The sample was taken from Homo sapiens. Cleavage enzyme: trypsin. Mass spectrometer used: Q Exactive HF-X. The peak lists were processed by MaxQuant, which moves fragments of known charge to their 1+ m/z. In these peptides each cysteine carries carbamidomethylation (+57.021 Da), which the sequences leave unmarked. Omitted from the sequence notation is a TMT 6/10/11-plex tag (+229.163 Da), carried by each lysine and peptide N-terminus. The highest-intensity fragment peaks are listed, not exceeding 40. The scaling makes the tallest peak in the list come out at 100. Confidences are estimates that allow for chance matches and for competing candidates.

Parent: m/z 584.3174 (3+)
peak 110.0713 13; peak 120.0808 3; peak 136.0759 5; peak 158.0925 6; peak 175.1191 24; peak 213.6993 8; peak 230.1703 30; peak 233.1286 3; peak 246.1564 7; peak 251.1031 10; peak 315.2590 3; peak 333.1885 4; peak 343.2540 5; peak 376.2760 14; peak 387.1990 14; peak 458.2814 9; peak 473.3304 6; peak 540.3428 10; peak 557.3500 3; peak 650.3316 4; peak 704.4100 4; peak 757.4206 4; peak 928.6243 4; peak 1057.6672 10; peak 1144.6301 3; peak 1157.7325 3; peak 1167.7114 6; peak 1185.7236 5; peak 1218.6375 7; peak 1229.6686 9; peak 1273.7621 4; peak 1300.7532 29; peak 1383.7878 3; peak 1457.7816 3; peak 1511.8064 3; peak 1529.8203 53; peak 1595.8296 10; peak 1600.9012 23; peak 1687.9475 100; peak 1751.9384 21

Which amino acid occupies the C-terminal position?
R, that is, arginine.

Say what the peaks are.
175.12 -> y1 +R, 343.25 -> b1 +I, 458.28 -> b2 +D, 928.62 -> b4 +KL, 1057.67 -> b5 +E, 1185.72 -> b6 +Q, 1300.75 -> b7 +D, 158.09 -> y1-NH3, 387.20 -> y3-CH4SO, 1229.67 -> y8-CH4SO, 1167.71 -> b6-H2O, 1383.79 -> b8-CH4SO, 315.26 -> a1, 1157.73 -> a6, 230.17 -> cleaved tag

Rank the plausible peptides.
* IDKLEQDM[Oxidation]ER (99%)

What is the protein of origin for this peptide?
Zinc finger CCCH domain-containing protein 15 (ZC3H15, Q8WU90), residues 267 to 276.

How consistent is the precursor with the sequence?
-1.9 ppm, based on a calculated m/z of 584.3185.

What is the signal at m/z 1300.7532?
The ion b7 accounts for m/z 1300.7532: the first 7 residues (IDKLEQD), charge 1+.

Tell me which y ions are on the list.
y1.